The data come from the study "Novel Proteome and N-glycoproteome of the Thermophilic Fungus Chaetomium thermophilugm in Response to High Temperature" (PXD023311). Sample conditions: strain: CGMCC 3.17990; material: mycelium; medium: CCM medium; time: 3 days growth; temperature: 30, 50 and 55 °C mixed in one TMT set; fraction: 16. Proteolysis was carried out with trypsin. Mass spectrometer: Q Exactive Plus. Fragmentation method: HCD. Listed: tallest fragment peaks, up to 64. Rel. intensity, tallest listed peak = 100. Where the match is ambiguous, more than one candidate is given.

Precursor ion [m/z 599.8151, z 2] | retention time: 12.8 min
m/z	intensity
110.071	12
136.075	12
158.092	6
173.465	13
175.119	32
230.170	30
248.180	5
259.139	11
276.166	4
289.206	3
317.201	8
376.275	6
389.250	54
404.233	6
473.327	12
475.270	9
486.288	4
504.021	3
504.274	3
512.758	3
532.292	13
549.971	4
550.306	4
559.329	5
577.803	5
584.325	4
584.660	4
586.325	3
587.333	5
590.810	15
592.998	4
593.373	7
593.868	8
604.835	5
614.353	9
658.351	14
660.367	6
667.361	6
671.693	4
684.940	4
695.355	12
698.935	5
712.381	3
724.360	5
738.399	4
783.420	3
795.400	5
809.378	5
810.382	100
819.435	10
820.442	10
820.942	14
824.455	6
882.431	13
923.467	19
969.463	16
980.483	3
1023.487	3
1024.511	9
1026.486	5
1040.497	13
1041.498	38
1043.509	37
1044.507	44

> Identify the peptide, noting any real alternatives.
(+229.16)-SSAGYDLTR
Reliability: very high, 99%

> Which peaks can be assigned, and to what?
- b6, 810.38
- y3, 389.25
- y1, 175.12
- intact tag, 230.17
- b7, 923.47
- p-H2O++, 590.81
- b4, 532.29
- y8, 882.43
- b5, 695.36
- imm(Y), 136.08
- y2-NH3, 259.14
- b8, 1024.51
- b3, 475.27
- b1, 317.20
- y1-NH3, 158.09
- b2, 404.23
- a5, 667.36
- y7, 795.40
- y6, 724.36
- y2, 276.17
- y4, 504.27
- a1, 289.21

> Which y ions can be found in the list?
y1, y2, y3, y4, y6, y7 and y8.